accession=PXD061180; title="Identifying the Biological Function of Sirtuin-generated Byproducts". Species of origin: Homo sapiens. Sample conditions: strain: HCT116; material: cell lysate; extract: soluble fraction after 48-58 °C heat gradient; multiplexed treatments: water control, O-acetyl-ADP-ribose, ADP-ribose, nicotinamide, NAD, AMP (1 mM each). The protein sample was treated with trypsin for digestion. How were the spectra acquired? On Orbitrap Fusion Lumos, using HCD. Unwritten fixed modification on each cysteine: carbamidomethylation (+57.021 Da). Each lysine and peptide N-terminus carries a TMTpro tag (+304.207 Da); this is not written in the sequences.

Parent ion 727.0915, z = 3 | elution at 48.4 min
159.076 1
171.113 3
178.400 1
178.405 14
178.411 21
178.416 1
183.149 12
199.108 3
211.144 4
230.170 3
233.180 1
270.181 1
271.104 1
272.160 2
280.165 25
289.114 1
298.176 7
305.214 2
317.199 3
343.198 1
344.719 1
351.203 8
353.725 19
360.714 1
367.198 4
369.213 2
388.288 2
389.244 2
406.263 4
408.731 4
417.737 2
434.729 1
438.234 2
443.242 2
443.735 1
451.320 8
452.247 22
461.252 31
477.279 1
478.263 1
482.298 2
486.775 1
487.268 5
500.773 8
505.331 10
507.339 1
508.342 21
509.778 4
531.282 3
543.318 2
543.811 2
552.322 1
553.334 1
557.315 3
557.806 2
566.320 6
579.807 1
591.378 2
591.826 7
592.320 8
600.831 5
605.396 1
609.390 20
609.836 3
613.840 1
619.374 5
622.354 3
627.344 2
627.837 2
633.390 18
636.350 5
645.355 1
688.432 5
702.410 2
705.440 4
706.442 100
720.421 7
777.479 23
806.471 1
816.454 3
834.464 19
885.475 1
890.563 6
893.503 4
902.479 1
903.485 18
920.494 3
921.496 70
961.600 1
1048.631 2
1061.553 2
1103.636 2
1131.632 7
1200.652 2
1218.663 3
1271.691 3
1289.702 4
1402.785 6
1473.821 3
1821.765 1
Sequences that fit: {"TVQSNSPISALAPTGK": 0.99}
Modified residues: only the fixed ones
Chemical formula: C83[13C]14H165N21[15N]4O30
Theoretical neutral mass: 2178.2505 Da
Mass error: +1.0 ppm
Backbone bonds with an ion: 14 of 15
From protein: Vesicle-associated membrane protein-associated protein B/C (VAPB, O95292)
Position in protein: 201-216
Protein's organism: Homo sapiens
Observed mass: 2178.253 Da
Annotation: {"internal SA": 159.076, "internal PT-CO": 171.113, "internal PI-CO": 183.149, "internal PT": 199.108, "internal PI": 211.144, "internal SNS-H2O": 271.104, "internal ISA": 272.160, "internal SPI-H2O": 280.165, "internal SNS": 289.114, "internal SPI": 298.176, "tag ion": 305.214, "internal SALA": 343.198, "y4-H2O++": 344.719, "y4++": 353.725, "internal PISA": 369.213, "y5++": 389.244, "b1": 406.263, "y1": 451.320, "internal PISAL": 482.298, "b2": 505.331, "y2": 508.342, "internal PISALA": 553.334, "y3-H2O": 591.378, "a3": 605.396, "y3": 609.390, "b3": 633.390, "y4-H2O": 688.432, "b4-H2O": 702.410, "y4": 706.442, "b4": 720.421, "y5": 777.479, "a5": 806.471, "b5-H2O": 816.454, "b5": 834.464, "y6": 890.563, "a6": 893.503, "b6-H2O": 903.485, "b6": 921.496, "y7": 961.600, "y8": 1048.631, "a8": 1103.636, "b8": 1131.632, "b9-H2O": 1200.652, "b9": 1218.663, "b10-H2O": 1271.691, "b10": 1289.702, "b11": 1402.785, "b12": 1473.821}